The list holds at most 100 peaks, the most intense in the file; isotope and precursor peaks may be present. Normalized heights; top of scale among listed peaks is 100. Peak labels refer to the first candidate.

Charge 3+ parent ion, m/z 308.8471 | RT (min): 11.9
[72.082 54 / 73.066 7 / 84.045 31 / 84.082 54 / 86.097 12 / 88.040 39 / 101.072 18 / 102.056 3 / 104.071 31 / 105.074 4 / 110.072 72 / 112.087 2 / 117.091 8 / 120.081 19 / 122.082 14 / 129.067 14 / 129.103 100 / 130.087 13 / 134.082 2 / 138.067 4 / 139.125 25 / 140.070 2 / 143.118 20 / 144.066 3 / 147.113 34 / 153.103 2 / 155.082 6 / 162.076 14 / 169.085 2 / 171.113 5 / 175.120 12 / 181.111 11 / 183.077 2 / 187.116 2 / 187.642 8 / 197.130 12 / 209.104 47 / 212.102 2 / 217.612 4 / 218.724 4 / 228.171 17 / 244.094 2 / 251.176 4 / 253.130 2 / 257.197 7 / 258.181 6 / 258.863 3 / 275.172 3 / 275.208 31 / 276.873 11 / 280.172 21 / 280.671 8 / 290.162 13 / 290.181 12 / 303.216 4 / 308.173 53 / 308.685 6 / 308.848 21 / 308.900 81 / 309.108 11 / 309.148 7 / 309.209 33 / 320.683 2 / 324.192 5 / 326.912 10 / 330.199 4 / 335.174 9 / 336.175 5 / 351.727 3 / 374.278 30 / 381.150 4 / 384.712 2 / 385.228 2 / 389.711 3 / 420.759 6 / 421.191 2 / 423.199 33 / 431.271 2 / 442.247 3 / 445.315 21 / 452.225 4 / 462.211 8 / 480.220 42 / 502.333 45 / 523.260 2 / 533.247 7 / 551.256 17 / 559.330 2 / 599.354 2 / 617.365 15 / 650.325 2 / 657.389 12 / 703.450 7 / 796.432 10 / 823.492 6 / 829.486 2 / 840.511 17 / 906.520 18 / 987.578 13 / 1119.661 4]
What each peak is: 147.113 y1 | 275.208 y2 | 374.278 y3 | 187.642 y3(2+) | 445.315 y4 | 502.333 y5 | 617.365 y6 | 209.104 b2 | 423.199 b4 | 212.102 b4(2+) | 480.220 b5 | 551.256 b6 | 650.325 b7 | 389.711 b8(2+) | 129.103 y1-18 | 130.087 y1-17 | 257.197 y2-18 | 258.181 y2-17 | 599.354 y6-18 | 385.228 y8-18(2+) | 290.162 b3-18 | 462.211 b5-18 | 533.247 b6-18 | 181.111 a2 | 280.172 a3 | 452.225 a5 | 523.260 a6 | 308.848 p(3+) | 101.072 int GA-28 | 129.067 int GA | 143.118 int AV-28 | 171.113 int AV | 228.171 int VK | 244.094 int DGA | 72.082 imm V | 84.082 imm K-17 | 88.040 imm D | 110.072 imm H
Possible identities:
#1 HAVDGAVKK [0.99]
Chemical formula: C40H69N13O12
Monoisotopic mass: 923.5189 Da
Precursor mass error: +0.7 ppm
Cleavages seen: 7 of 8
Protein: Stalled ribosome sensor GCN1 (GCN1, Q92616)
Position in protein: 160-168
Protein's organism: Homo sapiens
Measured neutral mass: 923.519 Da

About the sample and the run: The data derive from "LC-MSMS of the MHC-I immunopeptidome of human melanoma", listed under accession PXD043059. The sample analysed here came from Homo sapiens. Recorded for this sample: extract: MHC class I immunoprecipitated peptides. The peptides were measured without protease digestion. These spectra were measured on orbitrap.